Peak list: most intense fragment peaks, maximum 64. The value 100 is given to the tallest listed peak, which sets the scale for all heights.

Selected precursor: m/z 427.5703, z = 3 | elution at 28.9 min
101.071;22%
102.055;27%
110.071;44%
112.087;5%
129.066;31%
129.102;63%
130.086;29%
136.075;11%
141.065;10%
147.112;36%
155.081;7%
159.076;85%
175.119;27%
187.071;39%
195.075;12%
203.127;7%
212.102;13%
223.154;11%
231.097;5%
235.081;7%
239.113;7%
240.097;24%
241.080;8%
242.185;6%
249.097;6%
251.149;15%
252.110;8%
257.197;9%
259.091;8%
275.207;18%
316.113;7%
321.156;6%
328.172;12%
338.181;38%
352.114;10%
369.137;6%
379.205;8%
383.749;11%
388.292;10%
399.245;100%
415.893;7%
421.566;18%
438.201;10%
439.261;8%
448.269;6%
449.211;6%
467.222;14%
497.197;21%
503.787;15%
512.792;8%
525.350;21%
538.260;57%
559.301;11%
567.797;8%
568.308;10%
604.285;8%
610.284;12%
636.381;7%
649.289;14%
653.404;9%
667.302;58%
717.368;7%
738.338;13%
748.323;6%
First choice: QQEEIQHIKK
Chance of being right: 0.99
Modified residues: none | Calculated mass: 1279.6884 Da | Precursor mass error: +0.5 ppm | Backbone bonds with an ion: 8 of 9 | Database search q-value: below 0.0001 | From protein: ABC transporter ATP-binding protein ARB1 (ARB1, P40024) | Position in protein: 329-338 | Species: Saccharomyces cerevisiae | Residues the ladder does not order: none
Annotation: 101.071 is a(1), 102.055 is immonium E, 110.071 is immonium H, 129.102 is y(1)-H2O, 130.086 is y(1)-NH3, 147.112 is y(1), 239.113 is b(2)-H2O, 240.097 is b(2)-NH3, 257.197 is y(2)-H2O, 275.207 is y(2), 369.137 is b(3)-NH3, 379.205 is internal IQH, 383.749 is y(6)++, 388.292 is y(3), 421.566 is precursor-H2O+++, 438.201 is b(7)-H2O++, 439.261 is y(7)-H2O++, 448.269 is y(7)++, 497.197 is b(4)-H2O, 503.787 is y(8)-H2O++, 512.792 is y(8)++, 525.350 is y(4), 567.797 is b(9)++, 568.308 is y(9)-NH3++, 610.284 is b(5)-H2O, 636.381 is y(5)-NH3, 653.404 is y(5), 738.338 is b(6)-H2O
Further peaks fit a co-eluting peptide: DAEAEYR, charge 2, m/z 427.19; its peaks: 175.119 is y(1), 187.071 is b(2), 316.113 is b(3), 338.181 is y(2), 467.222 is y(3), 538.260 is y(4), 667.302 is y(5)

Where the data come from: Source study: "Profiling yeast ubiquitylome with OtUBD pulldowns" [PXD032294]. Species: Saccharomyces cerevisiae. The sample: material: whole cell lysate, affinity pulldown eluate; medium: YPD; time: mid-exponential phase. Peptides were generated by digestion with trypsin. These spectra were measured on Q Exactive.